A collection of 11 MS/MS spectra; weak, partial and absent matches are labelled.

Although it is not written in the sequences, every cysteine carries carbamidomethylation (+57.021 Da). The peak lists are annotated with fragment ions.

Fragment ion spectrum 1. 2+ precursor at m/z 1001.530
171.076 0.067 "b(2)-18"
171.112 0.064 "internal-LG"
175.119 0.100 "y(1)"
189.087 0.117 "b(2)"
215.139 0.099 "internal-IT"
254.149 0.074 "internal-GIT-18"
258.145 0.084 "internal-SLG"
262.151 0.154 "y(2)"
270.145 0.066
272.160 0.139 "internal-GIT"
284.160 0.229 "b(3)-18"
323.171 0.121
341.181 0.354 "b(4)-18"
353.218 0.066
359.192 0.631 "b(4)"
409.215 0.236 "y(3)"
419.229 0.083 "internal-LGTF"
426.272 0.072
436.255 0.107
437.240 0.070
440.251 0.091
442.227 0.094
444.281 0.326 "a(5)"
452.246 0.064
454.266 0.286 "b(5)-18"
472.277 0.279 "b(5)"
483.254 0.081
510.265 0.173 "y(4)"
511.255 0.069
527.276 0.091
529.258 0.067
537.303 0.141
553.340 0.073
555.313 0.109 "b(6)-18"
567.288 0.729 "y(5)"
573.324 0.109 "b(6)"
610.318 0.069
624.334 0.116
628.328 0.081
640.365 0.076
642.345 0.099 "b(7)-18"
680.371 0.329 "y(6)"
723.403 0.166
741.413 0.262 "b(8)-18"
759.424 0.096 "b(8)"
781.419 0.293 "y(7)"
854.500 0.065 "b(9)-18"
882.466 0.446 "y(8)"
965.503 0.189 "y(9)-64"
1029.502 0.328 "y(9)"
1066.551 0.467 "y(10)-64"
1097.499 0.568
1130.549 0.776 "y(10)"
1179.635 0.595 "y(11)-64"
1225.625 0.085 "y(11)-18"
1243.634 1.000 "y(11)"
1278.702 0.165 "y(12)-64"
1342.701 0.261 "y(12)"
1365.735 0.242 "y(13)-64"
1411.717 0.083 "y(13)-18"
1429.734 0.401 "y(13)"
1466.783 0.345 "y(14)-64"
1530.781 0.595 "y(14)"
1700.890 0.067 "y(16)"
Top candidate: TSLGITSVLTM(+15.99)TTLGTFSR, 0.99
Chemical formula: C86H148N22O30S
Intensity explained: 83%
Bonds covered: 17 of 18
Source protein: Gamma-aminobutyric acid receptor subunit epsilon (GABRE, P78334)
Precursor neutral mass: 2001.045 Da
Order not shown by the fragments: T1-S2

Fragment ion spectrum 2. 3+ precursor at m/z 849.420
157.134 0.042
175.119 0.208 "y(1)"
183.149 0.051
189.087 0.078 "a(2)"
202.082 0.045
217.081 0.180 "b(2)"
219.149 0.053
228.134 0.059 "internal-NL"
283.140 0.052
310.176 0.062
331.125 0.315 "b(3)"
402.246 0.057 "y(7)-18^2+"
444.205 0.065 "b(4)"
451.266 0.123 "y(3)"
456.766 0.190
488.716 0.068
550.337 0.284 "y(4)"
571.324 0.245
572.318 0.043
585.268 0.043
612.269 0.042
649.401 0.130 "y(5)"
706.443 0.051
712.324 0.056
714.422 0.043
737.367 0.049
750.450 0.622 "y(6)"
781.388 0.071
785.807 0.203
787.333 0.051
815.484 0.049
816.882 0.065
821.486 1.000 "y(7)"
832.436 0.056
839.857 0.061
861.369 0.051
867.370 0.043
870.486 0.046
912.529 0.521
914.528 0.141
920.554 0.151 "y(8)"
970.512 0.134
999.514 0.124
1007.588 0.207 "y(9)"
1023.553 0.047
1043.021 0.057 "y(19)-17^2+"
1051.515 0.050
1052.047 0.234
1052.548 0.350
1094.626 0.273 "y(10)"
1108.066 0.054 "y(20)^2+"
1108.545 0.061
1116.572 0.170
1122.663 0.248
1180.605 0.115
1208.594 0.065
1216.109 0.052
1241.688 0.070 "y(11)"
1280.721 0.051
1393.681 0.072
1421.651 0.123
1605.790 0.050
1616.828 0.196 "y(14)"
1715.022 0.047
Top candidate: SENLGQGDKPDYFSSVATVVYLR at M+1, 0.50; else SENLGQ(+0.98)GDKPDYFSSVATVVYLR, 0.35; else another sequence or form, 0.15
Either deamidation, or the instrument picked a heavier isotope.
Source protein: Replication protein A 70 kDa DNA-binding subunit (RPA1, P27694)
Precursor neutral mass: 2545.238 Da (M+1 peak)

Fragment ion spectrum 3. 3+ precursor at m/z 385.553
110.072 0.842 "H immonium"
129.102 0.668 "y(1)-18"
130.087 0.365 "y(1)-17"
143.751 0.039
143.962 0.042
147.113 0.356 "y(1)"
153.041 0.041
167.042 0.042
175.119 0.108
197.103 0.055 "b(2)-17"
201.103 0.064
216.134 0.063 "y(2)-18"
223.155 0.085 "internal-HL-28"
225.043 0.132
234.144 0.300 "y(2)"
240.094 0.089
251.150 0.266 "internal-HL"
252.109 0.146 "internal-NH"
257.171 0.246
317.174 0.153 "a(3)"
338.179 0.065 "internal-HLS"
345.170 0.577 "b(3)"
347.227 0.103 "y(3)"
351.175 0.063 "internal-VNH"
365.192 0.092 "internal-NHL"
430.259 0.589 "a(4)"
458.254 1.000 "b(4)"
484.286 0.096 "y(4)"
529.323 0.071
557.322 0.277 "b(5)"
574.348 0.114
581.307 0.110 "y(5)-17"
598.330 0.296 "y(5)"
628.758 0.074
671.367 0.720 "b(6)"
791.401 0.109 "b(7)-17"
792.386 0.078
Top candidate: RGMLVNHLSK, 0.99
Chemical formula: C49H87N17O13S
Intensity explained: 87%
Bonds covered: 7 of 9
Source protein: PR domain zinc finger protein 10 (PRDM10, Q9NQV6)
Precursor neutral mass: 1153.637 Da
Order not shown by the fragments: R1-M3

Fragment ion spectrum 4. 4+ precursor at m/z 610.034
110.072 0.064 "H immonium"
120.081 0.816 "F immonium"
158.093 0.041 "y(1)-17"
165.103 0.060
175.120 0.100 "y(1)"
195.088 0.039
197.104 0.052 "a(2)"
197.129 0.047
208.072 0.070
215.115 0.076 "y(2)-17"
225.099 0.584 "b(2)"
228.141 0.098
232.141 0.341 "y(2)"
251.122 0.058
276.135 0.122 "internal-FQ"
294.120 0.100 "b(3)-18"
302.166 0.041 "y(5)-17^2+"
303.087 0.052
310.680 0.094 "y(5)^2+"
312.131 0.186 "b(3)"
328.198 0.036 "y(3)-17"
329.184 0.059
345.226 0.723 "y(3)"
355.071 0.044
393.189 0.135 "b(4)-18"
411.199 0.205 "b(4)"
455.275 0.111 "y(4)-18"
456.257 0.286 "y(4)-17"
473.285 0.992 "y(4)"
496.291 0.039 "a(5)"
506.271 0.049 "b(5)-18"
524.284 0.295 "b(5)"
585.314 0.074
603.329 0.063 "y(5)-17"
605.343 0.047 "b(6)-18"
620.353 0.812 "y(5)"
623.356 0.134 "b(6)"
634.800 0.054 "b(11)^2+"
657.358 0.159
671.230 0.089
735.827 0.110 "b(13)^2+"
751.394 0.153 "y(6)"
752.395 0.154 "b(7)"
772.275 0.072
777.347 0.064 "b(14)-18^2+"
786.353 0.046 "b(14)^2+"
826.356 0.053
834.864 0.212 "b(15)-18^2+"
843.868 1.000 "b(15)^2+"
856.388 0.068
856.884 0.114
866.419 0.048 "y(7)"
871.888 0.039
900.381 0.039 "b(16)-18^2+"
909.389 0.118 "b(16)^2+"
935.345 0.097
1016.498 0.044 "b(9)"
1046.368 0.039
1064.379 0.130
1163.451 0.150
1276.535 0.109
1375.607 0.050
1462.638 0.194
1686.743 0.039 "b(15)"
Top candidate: SHSVIVEYTHDSDTDMFQIGR, 0.99
Chemical formula: C104H157N29O37S
Intensity explained: 81%
Bonds covered: 16 of 20
Source protein: E3 ubiquitin-protein ligase pellino homolog 3 (PELI3, Q8N2H9)
Precursor neutral mass: 2436.107 Da
Order not shown by the fragments: S1-H2, Y8-T9, H10-D11, S12-D13

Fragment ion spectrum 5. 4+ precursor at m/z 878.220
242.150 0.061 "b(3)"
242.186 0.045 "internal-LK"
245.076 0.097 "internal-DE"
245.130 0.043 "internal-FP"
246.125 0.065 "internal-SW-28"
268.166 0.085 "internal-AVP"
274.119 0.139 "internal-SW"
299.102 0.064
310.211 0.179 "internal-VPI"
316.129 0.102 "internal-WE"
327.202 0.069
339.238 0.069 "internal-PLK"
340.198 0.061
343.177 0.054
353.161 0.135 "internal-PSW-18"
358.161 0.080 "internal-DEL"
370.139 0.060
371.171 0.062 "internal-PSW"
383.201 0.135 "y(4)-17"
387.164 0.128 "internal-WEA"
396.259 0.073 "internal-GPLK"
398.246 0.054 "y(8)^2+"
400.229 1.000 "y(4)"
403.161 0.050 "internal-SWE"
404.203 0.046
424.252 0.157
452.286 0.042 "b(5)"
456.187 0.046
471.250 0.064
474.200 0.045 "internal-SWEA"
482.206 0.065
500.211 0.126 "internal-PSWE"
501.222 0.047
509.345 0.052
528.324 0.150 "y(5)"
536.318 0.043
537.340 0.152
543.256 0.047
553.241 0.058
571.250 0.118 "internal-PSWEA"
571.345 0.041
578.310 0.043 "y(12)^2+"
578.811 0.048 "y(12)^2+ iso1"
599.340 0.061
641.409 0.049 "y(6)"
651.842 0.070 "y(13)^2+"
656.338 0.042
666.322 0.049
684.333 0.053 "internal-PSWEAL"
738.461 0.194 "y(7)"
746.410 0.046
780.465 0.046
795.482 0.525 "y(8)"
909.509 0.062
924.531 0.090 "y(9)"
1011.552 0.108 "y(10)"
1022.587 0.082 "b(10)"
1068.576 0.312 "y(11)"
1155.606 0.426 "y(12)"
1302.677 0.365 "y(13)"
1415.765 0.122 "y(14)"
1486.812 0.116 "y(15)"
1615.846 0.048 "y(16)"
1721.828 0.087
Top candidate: AAVPIVN(+0.98)LKDELLFPSWEALFSGSEGPLKPGAR, 0.98
Chemical formula: C163H253N39O47
Intensity explained: 79%
Bonds covered: 16 of 32
Source protein: Collagen alpha-1(XVIII) chain (COL18A1, P39060)
Precursor neutral mass: 3508.851 Da
Order not shown by the fragments: A1-V3, P4-I5, V6-D10, E11-W17, P30-R33

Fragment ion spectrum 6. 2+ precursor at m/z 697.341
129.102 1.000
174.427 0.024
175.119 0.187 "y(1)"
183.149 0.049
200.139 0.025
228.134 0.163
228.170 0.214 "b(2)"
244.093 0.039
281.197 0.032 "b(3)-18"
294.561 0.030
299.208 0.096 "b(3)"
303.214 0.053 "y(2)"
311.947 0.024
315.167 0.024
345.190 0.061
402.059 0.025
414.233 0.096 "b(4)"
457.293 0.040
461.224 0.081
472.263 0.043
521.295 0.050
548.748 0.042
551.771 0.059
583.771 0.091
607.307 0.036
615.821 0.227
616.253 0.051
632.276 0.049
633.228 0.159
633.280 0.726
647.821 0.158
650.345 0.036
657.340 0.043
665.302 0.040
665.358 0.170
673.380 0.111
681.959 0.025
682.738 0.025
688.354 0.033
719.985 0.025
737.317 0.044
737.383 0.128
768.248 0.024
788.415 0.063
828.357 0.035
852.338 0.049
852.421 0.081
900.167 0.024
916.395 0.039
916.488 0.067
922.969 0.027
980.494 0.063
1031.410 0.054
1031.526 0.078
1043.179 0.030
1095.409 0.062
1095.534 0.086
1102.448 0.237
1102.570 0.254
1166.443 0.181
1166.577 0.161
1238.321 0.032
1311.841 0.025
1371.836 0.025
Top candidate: VKADQDSEAM(+15.99)KR, 0.90
Chemical formula: C55H96N18O22S
Intensity explained: 11%
Bonds covered: 5 of 11
Source protein: Talin-1 (TLN1, Q9Y490)
Precursor neutral mass: 1392.667 Da
Order not shown by the fragments: V1-K2, Q5-M10

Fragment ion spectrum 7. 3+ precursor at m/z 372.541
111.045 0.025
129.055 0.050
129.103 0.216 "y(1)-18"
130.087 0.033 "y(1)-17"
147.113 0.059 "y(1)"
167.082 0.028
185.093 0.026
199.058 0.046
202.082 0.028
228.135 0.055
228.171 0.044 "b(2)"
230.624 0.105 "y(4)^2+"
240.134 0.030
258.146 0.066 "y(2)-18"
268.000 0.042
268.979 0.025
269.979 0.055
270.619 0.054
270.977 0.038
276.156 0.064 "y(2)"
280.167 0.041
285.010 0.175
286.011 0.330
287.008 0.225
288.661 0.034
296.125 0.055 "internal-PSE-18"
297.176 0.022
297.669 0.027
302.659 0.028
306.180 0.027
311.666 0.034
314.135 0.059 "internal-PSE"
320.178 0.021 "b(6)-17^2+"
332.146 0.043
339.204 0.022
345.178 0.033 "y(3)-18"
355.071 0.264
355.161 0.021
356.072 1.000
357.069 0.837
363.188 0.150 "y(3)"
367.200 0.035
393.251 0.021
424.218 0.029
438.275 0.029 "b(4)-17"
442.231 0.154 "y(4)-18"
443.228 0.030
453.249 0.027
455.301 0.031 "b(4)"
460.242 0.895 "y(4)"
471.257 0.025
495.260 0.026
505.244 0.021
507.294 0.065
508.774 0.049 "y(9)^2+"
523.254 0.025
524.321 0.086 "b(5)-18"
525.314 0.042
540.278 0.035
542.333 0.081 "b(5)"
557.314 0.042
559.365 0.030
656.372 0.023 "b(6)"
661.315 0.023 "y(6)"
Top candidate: VKLNSNPSEK, 0.99
Chemical formula: C47H82N14O17
Intensity explained: 36%
Bonds covered: 8 of 9
Source protein: Neuronal vesicle trafficking-associated protein 2 (NSG2, Q9Y328)
Precursor neutral mass: 1114.601 Da
Order not shown by the fragments: L3-N4

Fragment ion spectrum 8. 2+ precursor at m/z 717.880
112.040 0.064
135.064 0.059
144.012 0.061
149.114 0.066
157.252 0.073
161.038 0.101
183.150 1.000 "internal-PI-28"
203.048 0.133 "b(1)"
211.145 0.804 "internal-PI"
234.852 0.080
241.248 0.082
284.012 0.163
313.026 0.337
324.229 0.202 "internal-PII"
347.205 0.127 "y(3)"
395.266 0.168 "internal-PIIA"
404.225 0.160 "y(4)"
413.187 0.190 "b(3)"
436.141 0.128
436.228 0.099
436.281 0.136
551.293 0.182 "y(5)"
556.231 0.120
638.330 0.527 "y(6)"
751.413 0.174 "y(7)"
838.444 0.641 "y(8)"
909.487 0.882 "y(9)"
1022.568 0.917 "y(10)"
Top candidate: (+42.01)-CPIIASLSFGATR, 0.90
Chemical formula: C63H103N17O19S
Intensity explained: 80%
Bonds covered: 9 of 12
Source protein: Alpha-ketoglutarate-dependent dioxygenase alkB homolog 3 (ALKBH3, Q96Q83)
Precursor neutral mass: 1433.745 Da
Order not shown by the fragments: P2-I3, A11-R13

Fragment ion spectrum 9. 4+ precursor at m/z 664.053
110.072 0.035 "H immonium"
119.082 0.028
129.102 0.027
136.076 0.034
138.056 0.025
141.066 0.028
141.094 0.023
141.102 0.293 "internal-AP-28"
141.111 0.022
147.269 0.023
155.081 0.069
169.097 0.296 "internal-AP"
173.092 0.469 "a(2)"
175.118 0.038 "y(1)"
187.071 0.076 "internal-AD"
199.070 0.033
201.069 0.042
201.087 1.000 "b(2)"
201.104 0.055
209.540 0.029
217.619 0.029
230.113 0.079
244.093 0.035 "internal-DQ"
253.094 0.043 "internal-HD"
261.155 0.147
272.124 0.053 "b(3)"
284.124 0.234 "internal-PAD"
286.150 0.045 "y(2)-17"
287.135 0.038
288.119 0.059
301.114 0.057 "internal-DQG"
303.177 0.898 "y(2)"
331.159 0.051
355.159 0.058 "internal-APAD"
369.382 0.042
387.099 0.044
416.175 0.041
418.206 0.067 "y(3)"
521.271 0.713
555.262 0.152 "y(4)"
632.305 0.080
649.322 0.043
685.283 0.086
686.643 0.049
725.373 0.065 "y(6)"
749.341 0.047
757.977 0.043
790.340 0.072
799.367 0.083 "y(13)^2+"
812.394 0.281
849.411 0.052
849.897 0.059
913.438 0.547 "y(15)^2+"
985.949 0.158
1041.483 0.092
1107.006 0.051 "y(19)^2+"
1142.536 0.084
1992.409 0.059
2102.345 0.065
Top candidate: AEAPADQGSEVTDNQREEAVHDQR at M+1, 0.90
Chemical formula: C105H166N36O45
Intensity explained: 61%
Bonds covered: 10 of 23
Source protein: Coiled-coil domain-containing protein 8 (CCDC8, Q9H0W5)
Precursor neutral mass: 2652.183 Da (M+1 peak)
Order not shown by the fragments: A1-E2, P4-A5, D6-S9, E10-V11, T12-E18, A19-V20

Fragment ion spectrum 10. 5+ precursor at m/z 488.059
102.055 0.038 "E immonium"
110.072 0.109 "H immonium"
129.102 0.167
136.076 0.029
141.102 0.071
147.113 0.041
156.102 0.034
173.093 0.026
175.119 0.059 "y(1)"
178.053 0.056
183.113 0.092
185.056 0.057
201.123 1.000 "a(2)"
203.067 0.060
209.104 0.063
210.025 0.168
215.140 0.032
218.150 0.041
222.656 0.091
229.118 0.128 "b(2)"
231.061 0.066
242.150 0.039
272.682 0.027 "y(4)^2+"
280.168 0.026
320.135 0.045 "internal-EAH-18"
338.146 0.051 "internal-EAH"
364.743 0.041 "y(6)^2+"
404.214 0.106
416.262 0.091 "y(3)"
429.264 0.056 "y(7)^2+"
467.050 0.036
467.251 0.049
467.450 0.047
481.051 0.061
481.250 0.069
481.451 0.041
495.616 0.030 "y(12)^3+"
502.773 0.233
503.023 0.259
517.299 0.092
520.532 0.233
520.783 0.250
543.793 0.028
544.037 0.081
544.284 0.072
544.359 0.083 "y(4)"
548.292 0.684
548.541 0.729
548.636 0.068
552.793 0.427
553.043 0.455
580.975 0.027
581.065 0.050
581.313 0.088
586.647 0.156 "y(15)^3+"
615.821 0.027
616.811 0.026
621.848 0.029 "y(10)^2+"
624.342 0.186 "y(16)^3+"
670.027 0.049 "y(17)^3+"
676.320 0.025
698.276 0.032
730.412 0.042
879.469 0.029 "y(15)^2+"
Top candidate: DLEAHIDSANKNRDEAIKQLR, 0.99
Chemical formula: C101H170N34O36
Intensity explained: 29%
Bonds covered: 11 of 20
Source protein: Myosin-9 (MYH9, P35579)
Precursor neutral mass: 2435.259 Da
Order not shown by the fragments: D1-L2, E3-A4, D7-A9, N10-K11, N12-D14, A16-I17, Q19-L20

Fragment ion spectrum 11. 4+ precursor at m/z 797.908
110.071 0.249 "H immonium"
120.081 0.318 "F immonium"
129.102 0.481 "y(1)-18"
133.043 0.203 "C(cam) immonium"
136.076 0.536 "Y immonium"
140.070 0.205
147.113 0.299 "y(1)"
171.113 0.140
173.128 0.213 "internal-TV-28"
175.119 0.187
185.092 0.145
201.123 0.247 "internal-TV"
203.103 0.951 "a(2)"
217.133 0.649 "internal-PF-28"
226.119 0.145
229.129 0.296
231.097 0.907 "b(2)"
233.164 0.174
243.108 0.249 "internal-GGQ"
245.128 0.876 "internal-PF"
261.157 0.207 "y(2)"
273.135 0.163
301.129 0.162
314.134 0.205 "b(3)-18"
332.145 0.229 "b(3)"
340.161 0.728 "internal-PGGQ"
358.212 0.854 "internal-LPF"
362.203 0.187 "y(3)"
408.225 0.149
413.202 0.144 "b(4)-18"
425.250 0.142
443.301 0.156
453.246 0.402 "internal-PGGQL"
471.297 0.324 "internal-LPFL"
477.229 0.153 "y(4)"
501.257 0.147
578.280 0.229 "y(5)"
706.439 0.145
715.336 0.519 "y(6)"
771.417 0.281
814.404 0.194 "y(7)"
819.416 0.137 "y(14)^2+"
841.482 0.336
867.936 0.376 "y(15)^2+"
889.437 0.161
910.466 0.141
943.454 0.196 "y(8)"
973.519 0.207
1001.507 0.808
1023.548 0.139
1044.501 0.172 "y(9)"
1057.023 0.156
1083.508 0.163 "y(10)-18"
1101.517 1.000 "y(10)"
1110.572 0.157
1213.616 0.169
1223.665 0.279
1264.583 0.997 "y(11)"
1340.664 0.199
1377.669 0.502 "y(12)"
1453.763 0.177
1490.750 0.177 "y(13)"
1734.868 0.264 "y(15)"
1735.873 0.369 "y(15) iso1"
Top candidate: TETVQK(+42.01)LCPGGQLPFLLYGTEVHTDTNK, 0.99
Chemical formula: C141H222N36O46S
Intensity explained: 73%
Bonds covered: 17 of 27
Source protein: Chloride intracellular channel protein 1 (CLIC1, O00299)
Precursor neutral mass: 3187.603 Da
Order not shown by the fragments: T1-E2, V4-L13

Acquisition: The sample under study is from Homo sapiens. Protease: trypsin. Fragmentation by HCD.